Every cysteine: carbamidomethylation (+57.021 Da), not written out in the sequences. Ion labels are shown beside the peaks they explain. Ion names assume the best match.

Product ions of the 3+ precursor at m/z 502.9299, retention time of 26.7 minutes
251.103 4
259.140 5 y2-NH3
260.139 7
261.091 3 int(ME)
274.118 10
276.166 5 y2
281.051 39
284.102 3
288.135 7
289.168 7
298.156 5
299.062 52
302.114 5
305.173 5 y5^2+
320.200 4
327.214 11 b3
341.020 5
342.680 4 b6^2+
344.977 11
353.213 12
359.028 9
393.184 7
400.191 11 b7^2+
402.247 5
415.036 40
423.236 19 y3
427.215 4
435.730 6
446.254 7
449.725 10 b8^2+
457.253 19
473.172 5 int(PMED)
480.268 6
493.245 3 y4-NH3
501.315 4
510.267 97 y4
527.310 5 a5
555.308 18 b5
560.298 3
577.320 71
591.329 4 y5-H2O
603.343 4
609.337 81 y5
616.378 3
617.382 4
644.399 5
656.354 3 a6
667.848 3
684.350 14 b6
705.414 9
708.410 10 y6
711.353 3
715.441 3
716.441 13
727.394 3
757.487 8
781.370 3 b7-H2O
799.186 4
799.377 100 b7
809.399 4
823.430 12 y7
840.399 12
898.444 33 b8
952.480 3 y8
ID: GRLPMEDVVSFTR [firm, 99%]
PTMs: none
Monoisotopic mass: 1505.7660 Da
Intensity explained: 52%
Cleavages seen: 8 of 12
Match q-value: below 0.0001
Protein: Serine/threonine protein kinase (MXAN_6183, Q1CZ59)

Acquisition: Sample origin: Myxococcus xanthus DK 1622. Recorded for this sample: strain: DK1622 background; material: cells. Enzyme: trypsin. The fragmentation method was HCD, and the measurements were made on Orbitrap Exploris 480.